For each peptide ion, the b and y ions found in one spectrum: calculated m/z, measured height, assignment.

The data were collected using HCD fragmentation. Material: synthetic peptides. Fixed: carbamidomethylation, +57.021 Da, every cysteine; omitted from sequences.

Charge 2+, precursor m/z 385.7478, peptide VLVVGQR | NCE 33
175.119 ... 0.289 <y1>
213.160 ... 0.404 <b2>
303.178 ... 0.026 <y2>
312.228 ... 0.044 <b3>
360.199 ... 0.312 <y3>
459.267 ... 0.583 <y4>
558.336 ... 1.000 <y5>
671.420 ... 0.243 <y6>

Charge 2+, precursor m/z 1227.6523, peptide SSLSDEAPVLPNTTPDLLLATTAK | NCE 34
147.113 ... 0.280 <y1>
175.071 ... 0.133 <b2>
288.155 ... 0.296 <b3>
319.198 ... 0.205 <y3>
420.245 ... 0.209 <y4>
491.282 ... 0.396 <y5>
604.366 ... 0.358 <y6>
690.294 ... 0.163 <b7>
717.451 ... 0.258 <y7>
830.535 ... 0.287 <y8>
1042.614 ... 0.917 <y10>
1143.662 ... 0.213 <y11>
1455.805 ... 1.000 <y14>

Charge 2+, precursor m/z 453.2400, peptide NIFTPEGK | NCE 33
147.113 ... 0.039 <y1>
204.134 ... 0.305 <y2>
215.618 ... 0.005 <y4^2>
228.134 ... 0.120 <b2>
333.177 ... 0.063 <y3>
339.676 ... 0.003 <y6^2>
375.203 ... 0.025 <b3>
430.230 ... 1.000 <y4>
476.250 ... 0.012 <b4>
531.277 ... 0.225 <y5>
573.303 ... 0.005 <b5>
678.346 ... 0.375 <y6>

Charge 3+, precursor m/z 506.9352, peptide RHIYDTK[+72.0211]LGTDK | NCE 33
147.113 ... 0.275 <y1>
147.587 ... 0.068 <b2^2>
204.129 ... 0.060 <b3^2>
262.140 ... 0.294 <y2>
267.150 ... 0.024 <y5^2>
285.661 ... 0.045 <b4^2>
294.167 ... 0.743 <b2>
343.174 ... 0.377 <b5^2>
363.187 ... 0.202 <y3>
367.208 ... 0.019 <y6^2>
393.698 ... 0.024 <b6^2>
407.251 ... 0.750 <b3>
417.732 ... 0.040 <y7^2>
420.209 ... 0.924 <y4>
493.756 ... 0.093 <b7^2>
533.293 ... 1.000 <y5>
570.315 ... 0.134 <b4>
685.342 ... 0.494 <b5>
733.409 ... 0.283 <y6>
786.389 ... 0.302 <b6>
834.457 ... 0.219 <y7>
949.484 ... 0.277 <y8>
986.505 ... 0.174 <b7>
1112.547 ... 0.110 <y9>

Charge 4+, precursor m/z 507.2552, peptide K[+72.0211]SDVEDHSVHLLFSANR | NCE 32
175.119 ... 0.143 <y1>
180.603 ... 0.009 <y3^2>
224.119 ... 0.011 <y4^2>
288.155 ... 0.098 <b2>
289.162 ... 0.053 <y2>
297.653 ... 0.043 <y5^2>
354.195 ... 0.023 <y6^2>
360.199 ... 0.118 <y3>
373.664 ... 0.003 <b6^2>
402.851 ... 0.124 <b10^3>
403.182 ... 0.133 <b3>
427.567 ... 0.004 <y11^3>
440.546 ... 0.070 <b11^3>
442.193 ... 0.006 <b7^2>
447.231 ... 0.517 <y4>
465.909 ... 0.006 <y12^3>
478.240 ... 0.033 <b12^3>
479.267 ... 0.056 <y8^2>
485.709 ... 0.053 <b8^2>
502.251 ... 0.030 <b4>
508.923 ... 0.006 <y13^3>
527.263 ... 0.004 <b13^3>
528.801 ... 0.003 <y9^2>
535.243 ... 0.045 <b9^2>
541.946 ... 0.024 <y14^3>
572.317 ... 0.046 <y10^2>
580.288 ... 0.089 <y15^3>
594.299 ... 1.000 <y5>
603.773 ... 0.707 <b10^2>
609.299 ... 0.089 <y16^3>
631.293 ... 0.009 <b5>
640.847 ... 0.032 <y11^2>
660.315 ... 0.130 <b11^2>
698.360 ... 0.044 <y12^2>
707.383 ... 0.351 <y6>
716.857 ... 0.031 <b12^2>
746.320 ... 0.028 <b6>
762.881 ... 0.037 <y13^2>
812.416 ... 0.017 <y14^2>
820.468 ... 0.065 <y7>
833.907 ... 0.004 <b14^2>
869.929 ... 0.001 <y15^2>
883.379 ... 0.010 <b7>
913.445 ... 0.004 <y16^2>
957.526 ... 0.025 <y8>
970.411 ... 0.019 <b8>
1056.595 ... 0.006 <y9>
1069.480 ... 0.134 <b9>
1143.627 ... 0.009 <y10>
1206.539 ... 0.027 <b10>
1579.775 ... 0.001 <b13>

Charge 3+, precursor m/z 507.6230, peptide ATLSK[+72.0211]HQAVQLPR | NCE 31
173.092 ... 0.560 <b2>
175.119 ... 0.975 <y1>
257.161 ... 0.020 <y4^2>
272.172 ... 0.760 <y2>
373.208 ... 0.077 <b4>
385.256 ... 0.255 <y3>
419.725 ... 0.070 <b7^2>
474.772 ... 0.386 <y8^2>
513.314 ... 0.763 <y4>
574.830 ... 0.234 <y9^2>
612.383 ... 0.421 <y5>
618.346 ... 1.000 <y10^2>
674.888 ... 0.691 <y11^2>
683.420 ... 0.365 <y6>
725.412 ... 0.196 <y12^2>
811.478 ... 0.591 <y7>
838.442 ... 0.089 <b7>
909.479 ... 0.034 <b8>
948.537 ... 0.390 <y8>
1008.547 ... 0.017 <b9>

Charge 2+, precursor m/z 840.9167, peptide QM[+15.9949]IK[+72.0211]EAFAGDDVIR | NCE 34
175.119 ... 1.000 <y1>
276.101 ... 0.099 <b2>
288.203 ... 0.160 <y2>
389.185 ... 0.083 <b3>
789.381 ... 0.374 <b6>
892.452 ... 0.133 <y8>
963.489 ... 0.141 <y9>
1092.532 ... 0.285 <y10>
1292.648 ... 0.198 <y11>
1405.732 ... 0.144 <y12>